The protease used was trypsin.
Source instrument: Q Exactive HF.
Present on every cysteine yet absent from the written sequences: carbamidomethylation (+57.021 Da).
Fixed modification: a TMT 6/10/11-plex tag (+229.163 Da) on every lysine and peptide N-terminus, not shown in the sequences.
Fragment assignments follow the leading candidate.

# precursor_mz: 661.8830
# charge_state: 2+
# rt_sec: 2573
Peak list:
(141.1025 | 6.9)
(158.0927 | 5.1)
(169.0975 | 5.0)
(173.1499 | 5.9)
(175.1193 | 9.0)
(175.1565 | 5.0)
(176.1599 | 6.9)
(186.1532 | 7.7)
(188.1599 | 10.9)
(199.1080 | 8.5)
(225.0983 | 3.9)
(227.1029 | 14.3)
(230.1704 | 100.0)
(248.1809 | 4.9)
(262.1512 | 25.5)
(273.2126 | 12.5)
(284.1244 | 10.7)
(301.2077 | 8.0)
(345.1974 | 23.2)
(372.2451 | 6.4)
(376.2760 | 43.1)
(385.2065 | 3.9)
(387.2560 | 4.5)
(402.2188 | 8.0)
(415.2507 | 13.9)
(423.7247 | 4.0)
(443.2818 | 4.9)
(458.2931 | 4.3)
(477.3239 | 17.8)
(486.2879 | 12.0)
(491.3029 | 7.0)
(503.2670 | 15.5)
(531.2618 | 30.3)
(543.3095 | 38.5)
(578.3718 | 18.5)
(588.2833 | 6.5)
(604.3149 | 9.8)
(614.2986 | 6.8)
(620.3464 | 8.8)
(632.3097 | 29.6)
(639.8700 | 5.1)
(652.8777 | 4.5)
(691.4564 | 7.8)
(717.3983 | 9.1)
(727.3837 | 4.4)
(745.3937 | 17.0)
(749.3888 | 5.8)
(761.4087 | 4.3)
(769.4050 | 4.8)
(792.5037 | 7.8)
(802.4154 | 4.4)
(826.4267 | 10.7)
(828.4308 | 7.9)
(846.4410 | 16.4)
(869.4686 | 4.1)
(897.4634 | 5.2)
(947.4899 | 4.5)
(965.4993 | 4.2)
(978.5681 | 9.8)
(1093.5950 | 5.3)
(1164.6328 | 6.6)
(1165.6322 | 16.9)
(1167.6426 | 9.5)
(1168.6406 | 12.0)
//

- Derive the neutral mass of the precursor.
  It comes to 1321.751 Da, via (m/z − 1.00728) × 2.

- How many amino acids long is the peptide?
  8 amino acid residues.

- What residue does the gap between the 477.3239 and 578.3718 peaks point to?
  The gap comes to 101.0479. The residue that fits is threonine (T), residue mass 101.0477.

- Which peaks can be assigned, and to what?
  y1+ at 376.2760, y2+ at 477.3239, y3+ at 578.3718, y4+ at 691.4564, y5+ at 792.5037, y7+ at 978.5681, b1+ at 345.1974, b2+ at 402.2188, b3+ at 531.2618, b4+ at 632.3097, b5+ at 745.3937, b6+ at 846.4410, b7+ at 947.4899, b4-H2O+ at 614.2986, b5-H2O+ at 727.3837, b6-H2O+ at 828.4308, a3+ at 503.2670, a4+ at 604.3149, a5+ at 717.3983, precursor-H2O++ at 652.8777, intact tag at 230.1704

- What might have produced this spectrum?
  {"DGETLTTK": "almost certain, 99%"}

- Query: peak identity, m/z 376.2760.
  m/z 376.2760 = y1+; the last residue (K), charge 1+.